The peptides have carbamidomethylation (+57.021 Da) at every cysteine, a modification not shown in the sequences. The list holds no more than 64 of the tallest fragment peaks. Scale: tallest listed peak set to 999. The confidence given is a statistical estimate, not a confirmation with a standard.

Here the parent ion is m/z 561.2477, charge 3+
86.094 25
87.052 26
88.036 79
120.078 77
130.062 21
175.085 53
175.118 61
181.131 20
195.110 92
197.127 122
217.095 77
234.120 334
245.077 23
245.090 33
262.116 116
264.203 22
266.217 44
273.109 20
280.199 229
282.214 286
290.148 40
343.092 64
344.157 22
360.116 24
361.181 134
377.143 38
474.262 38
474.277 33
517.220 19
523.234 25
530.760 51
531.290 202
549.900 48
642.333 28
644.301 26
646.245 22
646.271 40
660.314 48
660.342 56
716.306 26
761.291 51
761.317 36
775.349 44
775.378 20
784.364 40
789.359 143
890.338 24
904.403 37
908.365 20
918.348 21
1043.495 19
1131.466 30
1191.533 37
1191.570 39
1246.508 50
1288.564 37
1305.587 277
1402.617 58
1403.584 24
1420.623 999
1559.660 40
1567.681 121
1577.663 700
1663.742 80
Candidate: NFDNMREDEGLADR, almost certain, 99%
Modifications: none | Elemental formula: C67H104N22O27S | Calculated monoisotopic mass: 1680.7162 Da | Precursor mass error: +3.0 ppm | Bond coverage: 13 of 13 | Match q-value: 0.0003 | From protein: Alkyl hydroperoxide reductase C (ahpC, P0AE10) | Protein positions: 107-120
Explained peaks:
| m/z | ion |
|---|---|
| 86.094 | imm(L/I) |
| 175.118 | y1 |
| 234.120 | a2 |
| 245.077 | internal-ED |
| 245.090 | b2-NH3 |
| 262.116 | b2 |
| 290.148 | y2 |
| 344.157 | y3-NH3 |
| 360.116 | b3-NH3 |
| 361.181 | y3 |
| 377.143 | b3 |
| 474.262 | y4 |
| 517.220 | internal-DNMR |
| 523.234 | y13³⁺ |
| 530.760 | y9²⁺ |
| 531.290 | y5 |
| 642.333 | y6-H2O |
| 644.301 | y11-H2O²⁺ |
| 660.342 | y6 |
| 761.291 | b6-NH3 |
| 775.349 | y7 |
| 890.338 | b7-NH3 |
| 904.403 | y8 |
| 1043.495 | y9-NH3 |
| 1191.533 | y10 |
| 1288.564 | y11-NH3 |
| 1305.587 | y11 |
| 1402.617 | y12-H2O |
| 1403.584 | y12-NH3 |
| 1420.623 | y12 |
| 1567.681 | y13 |

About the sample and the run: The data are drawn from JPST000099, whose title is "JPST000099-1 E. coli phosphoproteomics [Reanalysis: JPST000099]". The origin of the sample is Escherichia coli. The sample: extract: phosphopeptide enrichment. The digest was prepared with trypsin. The data come from TripleTOF 5600.